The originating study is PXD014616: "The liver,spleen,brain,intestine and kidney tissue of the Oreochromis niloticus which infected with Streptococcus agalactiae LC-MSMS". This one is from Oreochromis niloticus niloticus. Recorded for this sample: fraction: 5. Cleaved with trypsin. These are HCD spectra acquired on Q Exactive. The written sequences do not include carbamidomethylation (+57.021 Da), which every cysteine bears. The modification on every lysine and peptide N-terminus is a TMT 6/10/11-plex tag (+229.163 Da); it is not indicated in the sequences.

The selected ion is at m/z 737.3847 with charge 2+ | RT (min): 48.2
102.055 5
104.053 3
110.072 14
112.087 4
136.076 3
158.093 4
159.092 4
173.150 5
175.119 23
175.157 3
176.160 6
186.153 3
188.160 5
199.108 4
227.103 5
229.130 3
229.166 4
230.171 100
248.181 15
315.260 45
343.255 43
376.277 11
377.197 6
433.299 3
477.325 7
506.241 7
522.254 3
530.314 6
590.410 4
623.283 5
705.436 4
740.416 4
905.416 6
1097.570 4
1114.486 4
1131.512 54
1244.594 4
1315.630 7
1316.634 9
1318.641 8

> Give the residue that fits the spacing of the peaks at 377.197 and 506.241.
Subtraction gives 129.044, which matches the residue mass of glutamate (E) (129.043).

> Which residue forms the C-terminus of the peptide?
R = arginine.

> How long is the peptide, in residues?
Residue count: 11.

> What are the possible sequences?
IPENGVEEMAR
ID confidence: 0.99

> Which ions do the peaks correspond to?
102.055 imm E, 104.053 imm M, 112.087 imm R-NH3, 158.093 y1-NH3, 175.119 y1, 199.108 internal PE-CO, 227.103 internal PE, 229.130 y2-NH3, 230.171 intact tag, 315.260 a1, 343.255 b1, 377.197 y3, 506.241 y4, 740.416 b5, 905.416 y8, 1097.570 b8, 1114.486 y10-NH3, 1131.512 y10

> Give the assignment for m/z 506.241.
m/z 506.241 represents y4, namely the last 4 residues (EMAR), charge 1+.

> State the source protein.
Enoyl-CoA delta isomerase 2 (eci2, I3KL81), residues 211 to 221.